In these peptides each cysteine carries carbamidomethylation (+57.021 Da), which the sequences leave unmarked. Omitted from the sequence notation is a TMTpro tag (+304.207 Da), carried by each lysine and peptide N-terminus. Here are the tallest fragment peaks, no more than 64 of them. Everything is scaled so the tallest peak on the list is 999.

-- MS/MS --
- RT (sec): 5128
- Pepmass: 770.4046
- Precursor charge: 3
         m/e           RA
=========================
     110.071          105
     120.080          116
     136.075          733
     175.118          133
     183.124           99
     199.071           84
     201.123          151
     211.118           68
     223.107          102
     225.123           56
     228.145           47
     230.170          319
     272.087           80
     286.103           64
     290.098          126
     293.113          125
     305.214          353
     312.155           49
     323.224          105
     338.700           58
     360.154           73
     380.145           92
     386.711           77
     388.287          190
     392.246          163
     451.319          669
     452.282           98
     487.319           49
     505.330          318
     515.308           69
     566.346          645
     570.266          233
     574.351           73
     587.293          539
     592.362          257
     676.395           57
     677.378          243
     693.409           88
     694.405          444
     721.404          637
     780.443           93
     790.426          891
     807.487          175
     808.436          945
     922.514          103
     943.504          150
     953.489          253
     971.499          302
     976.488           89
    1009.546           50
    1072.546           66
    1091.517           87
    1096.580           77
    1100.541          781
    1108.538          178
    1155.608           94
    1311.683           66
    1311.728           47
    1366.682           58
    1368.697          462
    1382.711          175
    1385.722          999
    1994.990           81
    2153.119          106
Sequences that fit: {"SLSESYELSSDLQDK": "secure"}
Chemical formula: C87[13C]14H163N19[15N]4O37
Theoretical neutral mass: 2308.1931 Da
Precursor mass error: -0.5 ppm
Share of listed intensity explained: 65%
Source protein: IQ motif and SEC7 domain-containing protein 1 (Iqsec1, Q8R0S2)
Neutral mass: 2308.192 Da
Fragment ions: {"y1": 451.319, "y2": 566.346, "y3": 694.405, "y4": 807.487, "y5": 922.514, "y6": 1009.546, "y7": 1096.580, "b1": 392.246, "b2": 505.330, "b3": 592.362, "b4": 721.404, "b5": 808.436, "b6": 971.499, "b7": 1100.541, "y3-H2O": 676.395, "y3-NH3": 677.378, "y3-H2O 2+": 338.700, "b2-H2O": 487.319, "b3-H2O": 574.351, "b5-H2O": 790.426, "b6-H2O": 953.489, "a4": 693.409, "a5": 780.443, "a6": 943.504, "a7": 1072.546, "int(LS)": 201.123, "int(SSD-H2O)": 272.087, "int(SSD)": 290.098, "int(YE)": 293.113, "int(ESY)": 380.145, "imm. Y": 136.075, "cleaved tag": 305.214}

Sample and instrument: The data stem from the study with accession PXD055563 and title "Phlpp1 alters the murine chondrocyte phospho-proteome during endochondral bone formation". Sample: Mus musculus. Proteins were proteolysed with trypsin. The spectra were recorded on Orbitrap Fusion Lumos.